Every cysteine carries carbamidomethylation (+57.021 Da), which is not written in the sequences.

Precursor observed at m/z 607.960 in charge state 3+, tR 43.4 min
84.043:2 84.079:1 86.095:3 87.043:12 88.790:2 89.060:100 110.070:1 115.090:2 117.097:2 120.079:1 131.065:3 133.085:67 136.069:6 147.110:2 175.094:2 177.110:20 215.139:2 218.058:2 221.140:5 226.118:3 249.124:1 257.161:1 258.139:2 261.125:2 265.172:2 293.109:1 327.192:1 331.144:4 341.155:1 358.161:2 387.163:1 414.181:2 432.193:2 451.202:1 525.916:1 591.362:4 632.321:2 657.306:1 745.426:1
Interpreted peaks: {"147.110": "y1 +K", "632.321": "y5", "745.426": "y6 +L", "218.058": "b2 +CG", "331.144": "b3 +L", "432.193": "b4 +T", "657.306": "b6 +PQ", "257.161": "y2-H2O", "258.139": "y2-NH3", "414.181": "b4-H2O", "84.043": "imm(E-H2O)", "84.079": "imm(K-NH3)", "86.095": "imm(L/I)"}
Hits:
1) CGLTPQYEQLEDLQK (0.90)
Modifications: only the fixed ones; Elemental formula: C78H124N20O28S; Calculated monoisotopic mass: 1820.8615 Da; Share of listed intensity explained: 9%; Order not fixed by the main ion series: C1-G2, P5-Q6, Y7-Q9, E11-Q14

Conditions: Digestion: trypsin.